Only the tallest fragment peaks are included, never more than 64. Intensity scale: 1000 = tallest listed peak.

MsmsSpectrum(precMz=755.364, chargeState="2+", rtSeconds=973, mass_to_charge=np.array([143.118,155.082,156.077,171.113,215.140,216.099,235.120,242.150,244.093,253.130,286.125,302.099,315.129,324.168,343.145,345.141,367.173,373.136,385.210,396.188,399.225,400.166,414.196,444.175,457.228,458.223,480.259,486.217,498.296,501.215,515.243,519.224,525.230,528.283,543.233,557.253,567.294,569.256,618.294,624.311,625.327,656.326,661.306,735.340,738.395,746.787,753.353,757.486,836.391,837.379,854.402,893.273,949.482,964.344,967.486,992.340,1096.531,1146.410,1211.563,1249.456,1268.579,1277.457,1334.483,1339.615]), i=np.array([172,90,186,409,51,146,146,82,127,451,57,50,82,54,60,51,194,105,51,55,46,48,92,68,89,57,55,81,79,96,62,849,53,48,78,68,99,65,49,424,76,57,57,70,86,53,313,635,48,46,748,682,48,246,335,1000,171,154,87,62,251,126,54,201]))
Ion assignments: y1 (156.077), y2 (253.130), y3 (367.173), y4 (480.259), y5 (567.294), y6 (624.311), y7 (753.353), y8 (854.402), y9 (967.486), y10 (1096.531), y11 (1211.563), y12 (1268.579), y13 (1339.615), b2 (171.113), b3 (242.150), b5 (414.196), b7 (656.326), y2-H2O (235.120), y7-H2O (735.340), y8-H2O (836.391), y8-NH3 (837.379), y9-H2O (949.482), y13-H2O(2+) (661.306), b5-H2O (396.188), b6-H2O (525.230), a2 (143.118), internal LT (215.140), internal AGD (244.093), internal GDE (302.099), internal AAGD (315.129), internal AGDE (373.136)
ID: VAAGDELTEGSINPH
How sure: near certain, 99%
Molecular formula: C63H100N18O25; Theoretical neutral mass: 1508.7107 Da; Matched intensity: 49%; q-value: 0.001; From protein: DNA-directed RNA polymerase subunit beta' (rpoC, A0A1M6LZ86); Residues: 973-987; Specificity: one end was not made by the enzyme; Order not shown by the fragments: V1-A2

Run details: Sample details: organism: Desulfofundulus kuznetsovii; strain: TPOSR; material: cells; genotype: wild type; treatment: electron donor: lactate (control); dose: 20 mM; time: mid-exponential phase; setting: 55 °C. The protease used was trypsin. MS instrument: Orbitrap Exploris 480 | fragmentation: HCD.